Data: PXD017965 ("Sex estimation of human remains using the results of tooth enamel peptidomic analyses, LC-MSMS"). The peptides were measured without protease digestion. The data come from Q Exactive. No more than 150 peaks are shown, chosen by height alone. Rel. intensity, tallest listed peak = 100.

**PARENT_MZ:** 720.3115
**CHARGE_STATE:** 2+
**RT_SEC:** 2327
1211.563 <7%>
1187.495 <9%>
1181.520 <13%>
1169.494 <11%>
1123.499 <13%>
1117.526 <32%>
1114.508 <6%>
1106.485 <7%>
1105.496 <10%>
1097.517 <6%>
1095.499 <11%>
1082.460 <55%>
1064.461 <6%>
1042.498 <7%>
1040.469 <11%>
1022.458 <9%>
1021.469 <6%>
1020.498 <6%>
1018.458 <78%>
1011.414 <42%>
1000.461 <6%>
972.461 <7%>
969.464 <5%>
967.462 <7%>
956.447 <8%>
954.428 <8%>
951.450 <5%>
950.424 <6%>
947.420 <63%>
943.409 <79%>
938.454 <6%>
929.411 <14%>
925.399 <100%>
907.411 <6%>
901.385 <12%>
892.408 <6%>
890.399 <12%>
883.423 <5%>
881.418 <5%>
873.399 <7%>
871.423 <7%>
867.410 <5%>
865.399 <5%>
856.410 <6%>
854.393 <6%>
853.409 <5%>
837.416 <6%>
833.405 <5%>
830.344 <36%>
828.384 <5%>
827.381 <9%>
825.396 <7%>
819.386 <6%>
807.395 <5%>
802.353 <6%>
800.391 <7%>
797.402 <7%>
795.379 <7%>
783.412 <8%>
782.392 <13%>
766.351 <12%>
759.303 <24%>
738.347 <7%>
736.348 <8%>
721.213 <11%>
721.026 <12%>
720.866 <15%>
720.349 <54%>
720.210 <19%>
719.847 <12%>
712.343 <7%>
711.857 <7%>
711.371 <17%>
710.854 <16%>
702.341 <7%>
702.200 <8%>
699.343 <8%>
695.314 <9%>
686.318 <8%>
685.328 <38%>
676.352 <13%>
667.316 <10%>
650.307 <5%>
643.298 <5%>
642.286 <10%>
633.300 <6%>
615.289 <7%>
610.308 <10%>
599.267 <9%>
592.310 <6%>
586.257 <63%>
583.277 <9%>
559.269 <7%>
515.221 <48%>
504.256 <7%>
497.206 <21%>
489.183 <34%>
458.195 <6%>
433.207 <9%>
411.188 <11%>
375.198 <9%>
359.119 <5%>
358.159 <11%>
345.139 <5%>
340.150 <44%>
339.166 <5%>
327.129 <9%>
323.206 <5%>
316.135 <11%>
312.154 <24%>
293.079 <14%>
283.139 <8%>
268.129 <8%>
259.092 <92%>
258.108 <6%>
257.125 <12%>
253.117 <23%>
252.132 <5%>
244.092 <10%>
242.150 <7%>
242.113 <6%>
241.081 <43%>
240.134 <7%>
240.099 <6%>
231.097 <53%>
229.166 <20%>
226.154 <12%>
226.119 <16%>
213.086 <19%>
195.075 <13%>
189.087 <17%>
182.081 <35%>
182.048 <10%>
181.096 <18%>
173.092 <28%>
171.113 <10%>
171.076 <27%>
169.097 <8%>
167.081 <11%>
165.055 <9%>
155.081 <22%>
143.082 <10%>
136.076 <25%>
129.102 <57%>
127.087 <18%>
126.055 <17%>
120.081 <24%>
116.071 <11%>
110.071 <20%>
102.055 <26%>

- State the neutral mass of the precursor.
  The expression (m/z − 1.00728) × 2 evaluates to 1438.608 Da.

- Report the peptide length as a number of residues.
  13 residues long.

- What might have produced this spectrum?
  #1 EEVAGGREDPM(+15.99)AY	confident

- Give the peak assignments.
  182.081 (y1), 253.117 (y2), 497.206 (y4), 1011.414 (y9), 1082.460 (y10), 1181.520 (y11), 259.092 (b2), 358.159 (b3), 699.343 (b7), 943.409 (b9), 1040.469 (b10), 1187.495 (b11), 433.207 (y4-CH4SO), 890.399 (y8-CH4SO), 947.420 (y9-CH4SO), 1018.458 (y10-CH4SO), 1117.526 (y11-CH4SO), 241.081 (b2-H2O), 340.150 (b3-H2O), 411.188 (b4-H2O), 925.399 (b9-H2O), 1022.458 (b10-H2O), 1123.499 (b11-CH4SO), 1169.494 (b11-H2O), 102.055 (a1), 231.097 (a2), 316.135 (PM(+15.99)A internal), 458.195 (GRED internal), 136.076 (immonium Y)

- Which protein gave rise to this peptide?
  Ameloblastin (AMBN, Q9NP70), residues 263 to 275.

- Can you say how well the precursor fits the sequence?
  Taking 720.3090 as the calculated m/z, the error equals +3.5 ppm.